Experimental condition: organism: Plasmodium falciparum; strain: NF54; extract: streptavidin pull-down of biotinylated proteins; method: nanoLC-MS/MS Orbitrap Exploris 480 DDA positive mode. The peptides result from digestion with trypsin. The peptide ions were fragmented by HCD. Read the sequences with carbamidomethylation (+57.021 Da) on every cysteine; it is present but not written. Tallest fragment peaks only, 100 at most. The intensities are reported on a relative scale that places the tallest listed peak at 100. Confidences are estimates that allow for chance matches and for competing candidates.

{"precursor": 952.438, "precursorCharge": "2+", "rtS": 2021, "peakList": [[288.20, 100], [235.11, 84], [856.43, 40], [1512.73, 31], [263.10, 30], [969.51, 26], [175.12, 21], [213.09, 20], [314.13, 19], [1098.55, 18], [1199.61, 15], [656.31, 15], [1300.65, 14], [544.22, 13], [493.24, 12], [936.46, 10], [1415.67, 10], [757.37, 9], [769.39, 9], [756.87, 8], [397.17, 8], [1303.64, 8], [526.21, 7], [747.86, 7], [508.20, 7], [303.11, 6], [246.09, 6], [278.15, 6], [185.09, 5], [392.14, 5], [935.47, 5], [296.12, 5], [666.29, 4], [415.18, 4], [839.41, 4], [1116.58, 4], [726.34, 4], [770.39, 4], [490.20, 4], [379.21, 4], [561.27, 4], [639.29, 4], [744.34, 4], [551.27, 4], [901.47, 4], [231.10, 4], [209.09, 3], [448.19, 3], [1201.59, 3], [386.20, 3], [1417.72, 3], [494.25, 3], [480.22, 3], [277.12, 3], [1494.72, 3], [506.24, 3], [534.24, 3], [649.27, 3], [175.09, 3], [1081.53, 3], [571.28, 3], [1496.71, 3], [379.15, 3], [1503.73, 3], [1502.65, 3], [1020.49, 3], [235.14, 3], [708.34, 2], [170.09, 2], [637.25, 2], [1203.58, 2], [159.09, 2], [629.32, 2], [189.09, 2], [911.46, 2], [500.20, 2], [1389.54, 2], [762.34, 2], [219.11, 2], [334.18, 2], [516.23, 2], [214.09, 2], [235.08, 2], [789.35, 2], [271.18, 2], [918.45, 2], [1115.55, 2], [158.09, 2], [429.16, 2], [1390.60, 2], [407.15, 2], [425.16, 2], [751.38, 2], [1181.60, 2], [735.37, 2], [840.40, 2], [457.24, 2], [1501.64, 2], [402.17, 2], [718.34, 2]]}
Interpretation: DFEPDTTEISLYNTMK [99%]
Molecular formula: C83H126N18O31S
Calculated mass: 1902.8557 Da
Backbone bonds with an ion: 13 of 15
Measured neutral mass: 1902.861 Da
Assignments: 235.11 is a(2), 856.43 is y(7), 1512.73 is y(13), 263.10 is b(2), 969.51 is y(8), 213.09 is internal-PD, 314.13 is internal-PDT, 1098.55 is y(9), 1199.61 is y(10), 656.31 is y(5), 1300.65 is y(11), 544.22 is internal-PDTTE, 493.24 is y(4), 1415.67 is y(12), 757.37 is y(13)++ iso1, 769.39 is y(6), 756.87 is y(13)++, 747.86 is y(13)-H2O++, 278.15 is y(2), 185.09 is internal-PD-CO, 392.14 is b(3), 296.12 is internal-PDT-H2O, 415.18 is internal-PDTT, 839.41 is y(7)-NH3, 379.21 is y(3), 639.29 is y(5)-NH3, 231.10 is internal-TE, 277.12 is internal-FE, 1494.72 is y(13)-H2O, 1081.53 is y(9)-NH3, 708.34 is y(12)++, 214.09 is internal-PD iso1, 751.38 is y(6)-H2O, 1181.60 is y(10)-H2O